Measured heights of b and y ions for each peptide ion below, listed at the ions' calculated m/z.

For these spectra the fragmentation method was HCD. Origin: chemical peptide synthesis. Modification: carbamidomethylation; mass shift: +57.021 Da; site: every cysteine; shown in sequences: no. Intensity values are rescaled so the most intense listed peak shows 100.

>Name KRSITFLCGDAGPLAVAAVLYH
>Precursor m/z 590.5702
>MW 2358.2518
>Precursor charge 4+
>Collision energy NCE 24
mass/charge    Abundance      assignment
============================================
156.077        13.1           y1
266.150        1.0            y4^2
301.668        1.0            y5^2
319.140        11.1           y2
337.187        6.1            y6^2
386.721        12.1           y7^2
422.240        1.0            y8^2
432.224        12.1           y3
436.224        2.0            b12^3
468.575        11.1           b13^3
506.270        8.1            b14^3
527.308        1.0            y10^2
529.949        28.3           b15^3
531.293        22.2           y4
532.289        5.1            b9^2
562.971        10.1           b16^3
586.650        10.1           b17^3
589.803        4.0            b10^2
602.330        39.4           y5
610.329        3.0            b18^3
625.322        1.0            b11^2
643.352        3.0            b19^3
653.832        45.5           b12^2
673.367        46.5           y6
702.359        3.0            b13^2
758.901        43.4           b14^2
772.435        13.1           y7
794.419        100.0          b15^2
843.472        5.1            y8
843.953        32.3           b16^2
879.472        9.1            b17^2
914.991        6.1            b18^2
964.525        2.0            b19^2

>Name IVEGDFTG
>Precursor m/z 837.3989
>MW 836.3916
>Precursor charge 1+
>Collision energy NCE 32
mass/charge    Abundance      assignment
============================================
177.087        25.0           y2
213.160        100.0          b2
324.155        13.0           y3
342.202        18.0           b3
399.224        8.0            b4
625.246        9.0            y6
661.319        9.0            b6
724.315        3.0            y7
762.367        5.0            b7

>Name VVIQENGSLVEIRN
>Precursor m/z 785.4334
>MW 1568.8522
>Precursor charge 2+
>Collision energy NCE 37
mass/charge    Abundance      assignment
============================================
133.061        4.0            y1
199.144        100.0          b2
289.162        21.0           y2
312.228        11.0           b3
402.246        52.0           y3
440.287        4.0            b4
531.289        41.0           y4
569.329        3.0            b5
630.357        32.0           y5
743.441        21.0           y6
830.473        14.0           y7
887.495        42.0           y8
1001.537       57.0           y9
1130.580       67.0           y10
1258.639       33.0           y11
1371.723       21.0           y12

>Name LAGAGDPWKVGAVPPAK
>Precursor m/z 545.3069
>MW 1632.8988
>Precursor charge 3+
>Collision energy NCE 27
mass/charge    Abundance      assignment
============================================
147.113        1.0            y1
185.128        16.0           b2
242.150        3.0            b3
313.187        1.0            b4
315.203        1.0            y3
412.255        17.0           y4
485.235        2.0            b6
575.343        18.0           y11^2
632.856        1.0            y12^2
639.382        6.0            y7
661.367        11.0           y13^2
696.885        4.0            y14^2
725.396        100.0          y15^2
738.451        5.0            y8
760.915        45.0           y16^2
768.367        1.0            b8
866.546        2.0            y9
1149.678       2.0            y11

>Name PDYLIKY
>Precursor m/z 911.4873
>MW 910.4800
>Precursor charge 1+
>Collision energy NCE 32
mass/charge    Abundance      assignment
============================================
213.087        28.0           b2
310.176        16.0           y2
376.150        100.0          b3
423.260        6.0            y3
489.234        71.0           b4
536.344        2.0            y4
602.318        12.0           b5
699.408        5.0            y5
730.413        2.0            b6

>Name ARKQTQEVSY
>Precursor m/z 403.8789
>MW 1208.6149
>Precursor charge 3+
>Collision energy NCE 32
mass/charge    Abundance      assignment
============================================
182.081        100.0          y1
228.146        11.0           b2
242.653        5.0            b4^2
269.113        21.0           y2
293.177        4.0            b5^2
356.240        5.0            b3
357.206        8.0            b6^2
421.728        21.0           b7^2
471.262        8.0            b8^2
484.299        11.0           b4
514.778        3.0            b9^2
585.347        8.0            b5
713.405        11.0           b6
842.448        17.0           b7

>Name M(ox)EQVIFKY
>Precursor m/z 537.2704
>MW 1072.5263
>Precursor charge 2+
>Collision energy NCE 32
mass/charge    Abundance      assignment
============================================
182.081        41.0           y1
277.085        39.0           b2
310.176        100.0          y2
399.231        2.0            y6^2
405.144        77.0           b3
457.245        61.0           y3
504.212        68.0           b4
570.329        34.0           y4
617.296        19.0           b5
669.397        22.0           y5
764.365        7.0            b6
797.456        18.0           y6
892.460        2.0            b7
926.498        10.0           y7

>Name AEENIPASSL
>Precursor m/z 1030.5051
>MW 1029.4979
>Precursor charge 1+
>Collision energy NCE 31
mass/charge    Abundance      assignment
============================================
132.102        2.0            y1
201.087        16.0           b2
219.134        3.0            y2
306.166        9.0            y3
330.130        8.0            b3
377.203        3.0            y4
444.173        27.0           b4
474.256        100.0          y5
557.257        21.0           b5
587.340        4.0            y6
725.346        1.0            b7
812.378        2.0            b8
899.411        2.0            b9

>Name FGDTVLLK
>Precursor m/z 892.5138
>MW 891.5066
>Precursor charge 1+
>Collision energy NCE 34
mass/charge    Abundance      assignment
============================================
147.113        46.0           y1
205.097        10.0           b2
260.197        45.0           y2
320.124        60.0           b3
373.281        100.0          y3
421.172        73.0           b4
472.349        25.0           y4
520.240        80.0           b5
573.397        29.0           y5
633.324        57.0           b6
688.424        11.0           y6
746.408        19.0           b7

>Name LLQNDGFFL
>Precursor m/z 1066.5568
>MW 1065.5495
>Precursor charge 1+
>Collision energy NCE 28
mass/charge    Abundance      assignment
============================================
227.175        37.0           b2
279.170        43.0           y2
355.234        82.0           b3
426.239        7.0            y3
469.277        39.0           b4
584.304        100.0          b5
598.287        15.0           y5
641.325        23.0           b6
712.330        36.0           y6
788.394        78.0           b7
840.389        51.0           y7
935.462        47.0           b8
953.473        10.0           y8

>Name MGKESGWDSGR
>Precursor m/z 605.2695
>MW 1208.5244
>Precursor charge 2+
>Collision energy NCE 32
mass/charge    Abundance      assignment
============================================
175.119        11.0           y1
189.069        3.0            b2
232.140        4.0            y2
317.164        16.0           b3
319.172        46.0           y3
434.199        15.0           y4
446.207        38.0           b4
511.239        48.0           y9^2
533.239        9.0            b5
539.749        44.0           y10^2
590.260        3.0            b6
620.279        13.0           y5
677.300        38.0           y6
764.332        100.0          y7
776.340        2.0            b7
891.367        6.0            b8
893.375        96.0           y8
1021.470       6.0            y9
1078.491       17.0           y10

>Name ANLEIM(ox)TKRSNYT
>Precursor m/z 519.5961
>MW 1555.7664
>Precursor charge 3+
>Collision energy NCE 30
mass/charge    Abundance      assignment
============================================
120.066        50.0           y1
186.087        57.9           b2
283.129        9.2            y2
299.171        5.3            b3
435.227        3.9            y7^2
459.242        3.9            b8^2
508.745        21.1           y8^2
565.287        100.0          y9^2
629.808        64.5           y10^2
640.305        10.5           y5
686.350        88.1           y11^2
743.372        23.7           y12^2
768.400        7.9            y6
869.448        17.1           y7
1016.483       6.6            y8

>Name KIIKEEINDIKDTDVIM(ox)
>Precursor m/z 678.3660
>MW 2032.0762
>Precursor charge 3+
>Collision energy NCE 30
mass/charge    Abundance      assignment
============================================
166.053        100.0          y1
242.186        5.0            b2
279.137        25.0           y2
355.270        6.0            b3
371.229        1.0            b6^2
483.365        3.0            b4
542.306        3.0            b9^2
612.408        2.0            b5
662.895        2.0            b11^2
720.409        4.0            b12^2
741.451        3.0            b6
770.933        3.0            b13^2
828.446        21.0           b14^2
837.402        2.0            y7
854.535        4.0            b7
877.980        30.0           b15^2
934.522        16.0           b16^2
968.578        2.0            b8
1083.604       6.0            b9
1196.688       9.0            b10